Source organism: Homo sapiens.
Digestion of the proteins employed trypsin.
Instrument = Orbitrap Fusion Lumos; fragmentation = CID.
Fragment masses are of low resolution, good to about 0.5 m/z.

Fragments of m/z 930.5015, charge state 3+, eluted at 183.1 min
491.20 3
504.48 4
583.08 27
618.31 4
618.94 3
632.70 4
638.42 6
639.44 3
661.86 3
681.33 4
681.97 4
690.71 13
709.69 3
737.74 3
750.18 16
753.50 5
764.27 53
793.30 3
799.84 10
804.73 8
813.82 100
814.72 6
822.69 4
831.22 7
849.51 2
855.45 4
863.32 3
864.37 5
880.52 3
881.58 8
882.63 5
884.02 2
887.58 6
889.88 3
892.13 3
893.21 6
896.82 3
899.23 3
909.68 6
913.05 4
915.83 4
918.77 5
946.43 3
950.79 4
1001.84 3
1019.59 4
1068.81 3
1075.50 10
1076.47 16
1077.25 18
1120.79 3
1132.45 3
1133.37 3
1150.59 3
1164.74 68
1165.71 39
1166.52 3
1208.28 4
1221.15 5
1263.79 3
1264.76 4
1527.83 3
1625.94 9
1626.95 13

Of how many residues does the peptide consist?
Length: 21 residues.

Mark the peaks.
504.48,b7^2
583.08,y8^2
638.42,y3
639.44,y3 iso1
690.71,b11^2
709.69,b4
753.50,y4
764.27,b12^2
813.82,b13^2
822.69,b5
881.58,y5
882.63,y5 iso1
892.13,y14^2
950.79,b6
1076.47,b18^2
1120.79,b8
1164.74,y8
1165.71,y8 iso1
1263.79,y9
1625.94,b13

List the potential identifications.
* (tmt)-HTLQLQGLDSGFVPSVQDFDK(tmt)	99%

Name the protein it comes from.
Oxysterol-binding protein-related protein 9 (OSBPL9, Q96SU4), residues 101 to 121.

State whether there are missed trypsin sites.
Missed sites: 0.